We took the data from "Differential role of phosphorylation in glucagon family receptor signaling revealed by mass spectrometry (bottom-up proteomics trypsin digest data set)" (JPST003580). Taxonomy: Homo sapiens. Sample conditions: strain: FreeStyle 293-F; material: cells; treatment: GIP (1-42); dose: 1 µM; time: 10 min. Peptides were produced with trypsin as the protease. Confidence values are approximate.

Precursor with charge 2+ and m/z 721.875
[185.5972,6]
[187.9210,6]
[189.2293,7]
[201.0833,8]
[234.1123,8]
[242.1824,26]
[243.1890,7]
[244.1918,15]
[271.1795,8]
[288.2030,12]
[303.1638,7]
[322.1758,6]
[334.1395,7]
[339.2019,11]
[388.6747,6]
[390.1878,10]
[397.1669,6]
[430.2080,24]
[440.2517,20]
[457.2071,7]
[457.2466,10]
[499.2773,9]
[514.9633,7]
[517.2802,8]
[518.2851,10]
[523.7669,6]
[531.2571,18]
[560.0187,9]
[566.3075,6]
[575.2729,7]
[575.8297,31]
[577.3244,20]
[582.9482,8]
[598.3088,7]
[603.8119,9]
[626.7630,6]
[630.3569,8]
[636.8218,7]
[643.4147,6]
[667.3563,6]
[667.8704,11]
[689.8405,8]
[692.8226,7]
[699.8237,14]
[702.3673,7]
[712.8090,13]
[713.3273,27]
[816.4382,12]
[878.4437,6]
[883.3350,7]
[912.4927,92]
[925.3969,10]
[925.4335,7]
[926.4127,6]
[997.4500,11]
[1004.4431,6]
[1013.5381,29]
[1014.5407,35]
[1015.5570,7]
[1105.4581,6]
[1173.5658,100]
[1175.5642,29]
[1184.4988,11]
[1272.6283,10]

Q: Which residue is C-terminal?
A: Arginine (R).

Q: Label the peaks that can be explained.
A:
| m/z | ion |
|---|---|
| 288.2030 | y2 |
| 630.3569 | y6 |
| 912.4927 | y9 |
| 1013.5381 | y10 |
| 1173.5658 | y11 |
| 1272.6283 | y12 |
| 636.8218 | y12^2+ |
| 430.2080 | b3 |
| 531.2571 | b4 |
| 271.1795 | y2-NH3 |
| 242.1824 | a2 |
| 1014.5407 | y10 13C |

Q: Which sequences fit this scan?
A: [+57.0215]-IVC[+57.0215]TPGQGLGDLR (strong, 90%)

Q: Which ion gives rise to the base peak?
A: m/z 1173.5658 represents y11, namely the last 11 residues (CTPGQGLGDLR), charge 1+.